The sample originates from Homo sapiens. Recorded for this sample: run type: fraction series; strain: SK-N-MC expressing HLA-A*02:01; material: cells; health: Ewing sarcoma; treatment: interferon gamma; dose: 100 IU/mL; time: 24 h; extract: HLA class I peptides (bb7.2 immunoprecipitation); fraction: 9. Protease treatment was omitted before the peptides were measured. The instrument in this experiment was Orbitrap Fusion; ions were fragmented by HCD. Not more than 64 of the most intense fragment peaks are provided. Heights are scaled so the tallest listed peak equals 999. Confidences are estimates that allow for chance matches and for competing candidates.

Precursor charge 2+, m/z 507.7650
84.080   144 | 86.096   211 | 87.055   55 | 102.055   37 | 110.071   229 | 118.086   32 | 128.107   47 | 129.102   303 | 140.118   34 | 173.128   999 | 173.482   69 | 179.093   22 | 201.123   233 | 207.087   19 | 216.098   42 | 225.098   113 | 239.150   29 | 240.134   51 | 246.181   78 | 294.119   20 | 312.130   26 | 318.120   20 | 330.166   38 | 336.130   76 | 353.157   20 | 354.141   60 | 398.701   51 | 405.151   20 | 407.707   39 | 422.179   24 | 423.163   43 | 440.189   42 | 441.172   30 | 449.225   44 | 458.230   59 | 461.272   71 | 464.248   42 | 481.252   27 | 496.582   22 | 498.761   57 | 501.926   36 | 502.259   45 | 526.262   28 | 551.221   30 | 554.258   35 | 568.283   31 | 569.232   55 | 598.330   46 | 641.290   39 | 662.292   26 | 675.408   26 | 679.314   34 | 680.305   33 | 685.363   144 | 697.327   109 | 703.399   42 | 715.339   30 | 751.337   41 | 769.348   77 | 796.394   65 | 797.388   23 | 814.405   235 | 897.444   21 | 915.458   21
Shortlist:
1. SLESHSQKV: confident, 99%
Matched intensity: 72%
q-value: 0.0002
From protein: G patch domain-containing protein 8 (GPATCH8, Q9UKJ3)
Taxon: Homo sapiens
Annotation: 84.080 is immonium K-17, 86.096 is immonium L/I, 102.055 is immonium E, 110.071 is immonium H, 118.086 is y1, 173.128 is a2, 201.123 is b2, 207.087 is int. SH-18, 216.098 is int. SQ, 225.098 is int. SH, 246.181 is y2, 294.119 is int. SHS-18, 312.130 is int. SHS, 330.166 is b3, 336.130 is int. ESH-18, 353.157 is int. HSQ, 354.141 is int. ESH, 398.701 is y7-18(2+), 407.707 is y7(2+), 440.189 is int. SHSQ, 441.172 is int. ESHS, 449.225 is b8(2+), 461.272 is y4, 464.248 is y8(2+), 481.252 is int. HSQK, 498.761 is prec-18(2+), 526.262 is a5, 554.258 is b5, 598.330 is y5, 641.290 is b6, 685.363 is y6, 751.337 is b7-18, 769.348 is b7, 796.394 is y7-18, 814.405 is y7, 897.444 is b8